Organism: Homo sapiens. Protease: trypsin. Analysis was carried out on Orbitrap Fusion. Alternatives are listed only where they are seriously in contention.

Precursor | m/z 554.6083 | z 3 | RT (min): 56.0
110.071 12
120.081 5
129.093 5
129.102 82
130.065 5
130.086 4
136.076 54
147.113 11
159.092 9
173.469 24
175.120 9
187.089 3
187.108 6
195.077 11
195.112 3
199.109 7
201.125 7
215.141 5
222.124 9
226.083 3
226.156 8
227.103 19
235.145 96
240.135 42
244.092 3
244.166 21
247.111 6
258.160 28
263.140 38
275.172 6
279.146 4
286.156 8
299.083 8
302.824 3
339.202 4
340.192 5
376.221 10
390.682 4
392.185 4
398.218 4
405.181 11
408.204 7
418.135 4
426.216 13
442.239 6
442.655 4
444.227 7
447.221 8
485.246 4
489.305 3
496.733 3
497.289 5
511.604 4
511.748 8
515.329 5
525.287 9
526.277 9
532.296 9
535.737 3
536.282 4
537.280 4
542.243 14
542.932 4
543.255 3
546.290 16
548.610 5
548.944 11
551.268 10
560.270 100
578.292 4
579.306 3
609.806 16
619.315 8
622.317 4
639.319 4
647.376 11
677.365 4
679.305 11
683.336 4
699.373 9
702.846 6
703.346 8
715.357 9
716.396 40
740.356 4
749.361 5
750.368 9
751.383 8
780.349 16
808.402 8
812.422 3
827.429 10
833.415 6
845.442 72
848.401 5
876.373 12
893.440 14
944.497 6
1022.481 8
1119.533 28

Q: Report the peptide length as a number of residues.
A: 13 residues long.

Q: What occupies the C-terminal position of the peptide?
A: K, that is, lysine.

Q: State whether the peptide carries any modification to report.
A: Yes, modified as follows: carboxymethylation on C11.

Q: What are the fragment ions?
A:
mz,ion
147.113,y1
244.166,y2
405.181,y3
542.243,y4
679.305,y5
780.349,y6
390.682,y6++
893.440,y7
447.221,y7++
1022.481,y8
511.748,y8++
1119.533,y9
560.270,y9++
609.806,y10++
702.846,y11++
444.227,b3
129.102,y1-H2O
130.086,y1-NH3
226.156,y2-H2O
551.268,y9-H2O++
240.135,b2-H2O
426.216,b3-H2O
525.287,b4-H2O
526.277,b4-NH3
751.383,b6-H2O
749.361,b12-H2O++
548.610,prec-H2O+++
548.944,prec-NH3+++
715.357,internal-PEITHH
110.071,imm(H)
159.092,imm(W)
703.346,y11++ M+1

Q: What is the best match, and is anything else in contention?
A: EKWVPEITHHC(cm)PK
Estimated confidence: near certain, 99%
Close rivals: n/a

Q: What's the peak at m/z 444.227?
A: m/z 444.227 is due to b3, that is, the first 3 residues (EKW), charge 1+.